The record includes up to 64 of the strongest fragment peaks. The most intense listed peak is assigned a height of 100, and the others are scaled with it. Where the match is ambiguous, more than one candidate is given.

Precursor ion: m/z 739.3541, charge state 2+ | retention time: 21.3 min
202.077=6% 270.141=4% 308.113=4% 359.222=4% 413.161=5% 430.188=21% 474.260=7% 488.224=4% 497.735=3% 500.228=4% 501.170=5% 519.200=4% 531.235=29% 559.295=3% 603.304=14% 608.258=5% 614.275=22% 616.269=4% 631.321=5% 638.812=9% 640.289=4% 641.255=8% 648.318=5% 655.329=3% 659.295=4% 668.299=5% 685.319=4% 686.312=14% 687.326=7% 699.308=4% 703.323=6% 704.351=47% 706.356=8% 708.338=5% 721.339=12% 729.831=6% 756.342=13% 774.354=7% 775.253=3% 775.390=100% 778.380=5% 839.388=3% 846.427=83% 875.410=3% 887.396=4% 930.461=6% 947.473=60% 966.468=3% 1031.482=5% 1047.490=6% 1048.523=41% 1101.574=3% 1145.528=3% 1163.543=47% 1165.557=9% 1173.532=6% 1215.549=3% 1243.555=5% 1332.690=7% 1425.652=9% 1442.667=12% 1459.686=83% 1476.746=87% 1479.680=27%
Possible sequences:
1. SNLDTTAATEDLAR	99%
Modified residues: none | Monoisotopic mass: 1476.7056 Da | Mass error: -8.1 ppm | Share of listed intensity explained: 58% | Cleavages seen: 9 of 13 | Measured neutral mass: 1476.694 Da | Residues the ladder does not order: S1-N2, D11-R14
Fragment assignments: [(202.077, "b2"), (413.161, "b4-NH3"), (430.188, "b4"), (474.260, "y4"), (531.235, "b5"), (603.304, "y5"), (614.275, "b6-H2O"), (638.812, "y12(2+)"), (685.319, "b7-H2O"), (687.326, "y6-NH3"), (703.323, "b7"), (704.351, "y6"), (756.342, "b8-H2O"), (774.354, "b8"), (775.390, "y7"), (846.427, "y8"), (875.410, "b9"), (930.461, "y9-NH3"), (947.473, "y9"), (1031.482, "y10-NH3"), (1048.523, "y10"), (1145.528, "y11-H2O"), (1163.543, "y11"), (1215.549, "b12-NH3")]

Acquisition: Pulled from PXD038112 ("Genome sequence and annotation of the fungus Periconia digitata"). The material is from Periconia digitata. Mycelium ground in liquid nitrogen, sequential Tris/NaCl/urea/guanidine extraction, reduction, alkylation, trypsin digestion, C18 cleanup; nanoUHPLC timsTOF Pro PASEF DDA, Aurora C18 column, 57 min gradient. Recorded for this sample: strain: Y3 (CNCM I-4278); material: mycelium. Protease: trypsin. Tandem mass spectra were obtained on timsTOF Pro.